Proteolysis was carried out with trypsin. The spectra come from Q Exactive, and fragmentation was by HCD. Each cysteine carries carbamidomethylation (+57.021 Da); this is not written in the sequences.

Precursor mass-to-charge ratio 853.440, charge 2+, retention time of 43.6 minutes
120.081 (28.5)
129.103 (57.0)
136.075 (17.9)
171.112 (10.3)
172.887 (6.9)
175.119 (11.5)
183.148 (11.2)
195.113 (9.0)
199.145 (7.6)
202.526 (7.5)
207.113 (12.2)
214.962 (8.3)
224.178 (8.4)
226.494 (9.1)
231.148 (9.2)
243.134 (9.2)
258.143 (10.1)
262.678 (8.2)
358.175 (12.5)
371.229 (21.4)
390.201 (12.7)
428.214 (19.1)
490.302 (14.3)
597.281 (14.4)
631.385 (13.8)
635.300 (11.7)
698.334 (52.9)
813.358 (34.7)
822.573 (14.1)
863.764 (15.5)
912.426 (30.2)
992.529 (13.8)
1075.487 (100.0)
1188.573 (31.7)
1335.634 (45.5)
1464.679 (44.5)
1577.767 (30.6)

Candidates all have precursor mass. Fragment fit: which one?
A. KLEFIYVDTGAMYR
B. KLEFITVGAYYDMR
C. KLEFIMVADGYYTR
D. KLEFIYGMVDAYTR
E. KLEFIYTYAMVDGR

Candidate A: KLEFIYVDTGAMYR.

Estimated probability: 0.99
Assignments: 120.081 -> Imm-F; 136.075 -> Imm-Y; 175.119 -> y_1; 224.178 -> b_2-H2O; 243.134 -> LE internal; 371.229 -> b_3; 390.201 -> LEF internal; 597.281 -> y_5; 631.385 -> b_5; 698.334 -> y_6; 813.358 -> y_7; 912.426 -> y_8; 1075.487 -> y_9; 1188.573 -> y_10; 1335.634 -> y_11; 1464.679 -> y_12; 1577.767 -> y_13